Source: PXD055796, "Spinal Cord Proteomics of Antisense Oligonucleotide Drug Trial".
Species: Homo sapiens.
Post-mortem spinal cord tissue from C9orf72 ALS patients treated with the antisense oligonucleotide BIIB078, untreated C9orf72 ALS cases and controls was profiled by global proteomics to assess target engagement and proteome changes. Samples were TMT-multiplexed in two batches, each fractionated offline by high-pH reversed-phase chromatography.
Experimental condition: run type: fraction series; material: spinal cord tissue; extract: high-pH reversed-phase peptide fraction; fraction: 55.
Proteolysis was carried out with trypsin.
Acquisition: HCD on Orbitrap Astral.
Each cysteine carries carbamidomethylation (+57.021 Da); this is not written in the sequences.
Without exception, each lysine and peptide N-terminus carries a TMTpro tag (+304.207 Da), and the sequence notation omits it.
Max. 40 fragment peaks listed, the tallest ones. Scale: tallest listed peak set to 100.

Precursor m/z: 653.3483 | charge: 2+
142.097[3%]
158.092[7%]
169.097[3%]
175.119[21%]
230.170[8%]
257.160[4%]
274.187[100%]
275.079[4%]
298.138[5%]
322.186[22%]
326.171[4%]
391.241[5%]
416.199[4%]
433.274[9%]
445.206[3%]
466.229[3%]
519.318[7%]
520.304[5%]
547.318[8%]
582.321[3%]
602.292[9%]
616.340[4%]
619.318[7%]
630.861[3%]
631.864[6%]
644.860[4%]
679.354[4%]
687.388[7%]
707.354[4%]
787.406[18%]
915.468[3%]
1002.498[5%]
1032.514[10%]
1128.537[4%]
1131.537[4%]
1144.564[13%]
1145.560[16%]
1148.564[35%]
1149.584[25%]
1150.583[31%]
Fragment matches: 158.092 = y1-NH3; 175.119 = y1; 257.160 = y2-NH3; 274.187 = y2; 326.171 = internal PID; 433.274 = b1; 519.318 = a2; 547.318 = b2; 582.321 = y5-NH3; 679.354 = a3; 707.354 = b3; 1032.514 = b6
Matches: {"QNCPIDVR": "very high, 98%"}
Modifications: only the fixed ones
Molecular formula: C48[13C]7H93N15[15N]2O17S
Calculated monoisotopic mass: 1304.6832 Da
Mass error: -0.9 ppm
Bond coverage: 5 of 7
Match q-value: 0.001
Order taken from the database: P4-D6